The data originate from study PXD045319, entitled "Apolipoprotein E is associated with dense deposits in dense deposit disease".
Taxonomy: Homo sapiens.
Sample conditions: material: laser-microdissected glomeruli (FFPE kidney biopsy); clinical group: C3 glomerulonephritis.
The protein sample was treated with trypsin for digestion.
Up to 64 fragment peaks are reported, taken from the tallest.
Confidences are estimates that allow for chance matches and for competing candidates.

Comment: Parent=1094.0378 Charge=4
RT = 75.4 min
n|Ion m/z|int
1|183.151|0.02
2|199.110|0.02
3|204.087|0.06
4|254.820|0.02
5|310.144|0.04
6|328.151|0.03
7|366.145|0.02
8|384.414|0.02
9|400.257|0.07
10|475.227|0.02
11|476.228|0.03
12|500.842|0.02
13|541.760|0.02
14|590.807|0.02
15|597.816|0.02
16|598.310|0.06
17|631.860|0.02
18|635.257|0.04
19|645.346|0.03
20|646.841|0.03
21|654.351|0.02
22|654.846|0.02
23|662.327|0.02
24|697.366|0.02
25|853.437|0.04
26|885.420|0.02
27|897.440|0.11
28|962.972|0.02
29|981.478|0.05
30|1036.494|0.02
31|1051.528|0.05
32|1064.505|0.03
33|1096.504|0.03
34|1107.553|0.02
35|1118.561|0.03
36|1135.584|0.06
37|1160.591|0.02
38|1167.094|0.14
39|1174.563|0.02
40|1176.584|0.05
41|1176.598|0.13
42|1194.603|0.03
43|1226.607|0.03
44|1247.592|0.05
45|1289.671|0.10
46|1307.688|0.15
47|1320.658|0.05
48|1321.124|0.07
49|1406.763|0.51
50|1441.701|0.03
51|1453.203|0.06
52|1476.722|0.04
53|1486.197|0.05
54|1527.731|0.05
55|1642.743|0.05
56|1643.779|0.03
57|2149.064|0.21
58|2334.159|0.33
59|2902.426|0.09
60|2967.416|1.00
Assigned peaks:
ion	m/z
y4	400.257
y9	981.478
y10	1096.504
y12^2	662.327
y14	1527.731
y15	1642.743
y20	2149.064
y21^2	1118.561
y22^2	1167.094
y24^2	1320.658
y27	2967.416
b7	897.440
b9	1107.553
b10	1194.603
b10^2	597.816
b11	1307.688
b11^2	654.351
b12	1406.763
b31^3	1174.563
b10-H2O	1176.584
b11-H2O	1289.671
b11-H2O^2	645.346
int. PT	199.110
int. PTE-H2O	310.144
int. PTE	328.151
int. PTEFC[Carbamidomethyl]	635.257
Peptide candidates:
#1 LLEPHC[Carbamidomethyl]FPLSLVPTEFC[Carbamidomethyl]PSPPALKDGFVQDEGTM[Oxidation]FPVGK, probability 90%
Modified residues: carbamidomethylation on C6, carbamidomethylation on C17 and oxidation on M34 | Molecular formula: C200H302N46O58S3 | Calculated mass: 4372.1258 Da | Mass error: -0.9 ppm | Bonds covered: 16 of 38 | Protein: Complement component C7 (C7, P10643) | Protein positions: 555-593 | Observed mass: 4372.122 Da | Order not fixed by the main ion series: L1-F7, P8-L9, P13-E15, F16-C17, P20-K24, G26-F27, V28-Q29, G32-F35, P36-K39